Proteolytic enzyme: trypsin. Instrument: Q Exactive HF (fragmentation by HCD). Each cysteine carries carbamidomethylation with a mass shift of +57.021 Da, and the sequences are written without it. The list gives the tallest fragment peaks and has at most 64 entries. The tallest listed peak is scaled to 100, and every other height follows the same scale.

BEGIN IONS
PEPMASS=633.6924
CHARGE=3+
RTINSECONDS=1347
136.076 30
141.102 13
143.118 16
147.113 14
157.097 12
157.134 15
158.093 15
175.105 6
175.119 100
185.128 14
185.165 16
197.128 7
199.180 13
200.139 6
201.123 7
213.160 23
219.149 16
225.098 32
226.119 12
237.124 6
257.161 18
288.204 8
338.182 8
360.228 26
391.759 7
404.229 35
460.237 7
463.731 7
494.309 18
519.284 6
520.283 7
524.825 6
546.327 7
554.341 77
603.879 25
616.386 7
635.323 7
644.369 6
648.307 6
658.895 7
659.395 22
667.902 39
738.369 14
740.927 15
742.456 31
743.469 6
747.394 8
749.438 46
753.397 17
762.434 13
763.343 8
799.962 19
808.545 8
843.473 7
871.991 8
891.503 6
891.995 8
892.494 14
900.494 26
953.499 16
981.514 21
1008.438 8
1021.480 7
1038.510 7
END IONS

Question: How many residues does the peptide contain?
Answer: It contains 17 residues.

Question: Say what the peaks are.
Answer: y1 at 175.119 | y9²⁺ at 554.341 | y12²⁺ at 749.438 | y11²⁺ at 667.902 | immonium Y at 136.076 | y16²⁺ at 900.494 | y10²⁺ at 603.879 | y11-NH3²⁺ at 659.395 | y13²⁺ at 799.962 | y1-NH3 at 158.093 | y12-NH3²⁺ at 740.927 | y16-NH3²⁺+i at 892.494 | b2 at 157.097 | y15²⁺ at 871.991 | y16-NH3²⁺ at 891.995 | y14²⁺ at 843.473 | int VP at 197.128 | y6²⁺ at 391.759 | y11-H2O²⁺ at 658.895 | y16-H2O²⁺ at 891.503

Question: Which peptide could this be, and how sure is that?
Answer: {"VGGSTYQVPVEVRPVRR": "99%"}

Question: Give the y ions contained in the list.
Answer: y1, y6, y9, y10, y11, y12, y13, y14, y15 and y16.

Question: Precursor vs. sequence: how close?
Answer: The m/z should be 633.6902 in theory, so the error is +3.5 ppm.

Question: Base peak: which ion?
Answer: Ion: y1. m/z: 175.119. Corresponds to the last residue (R), charge 1+.

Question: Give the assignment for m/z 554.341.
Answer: It is y9²⁺ at m/z 554.341: the last 9 residues (PVEVRPVRR), charge 2+.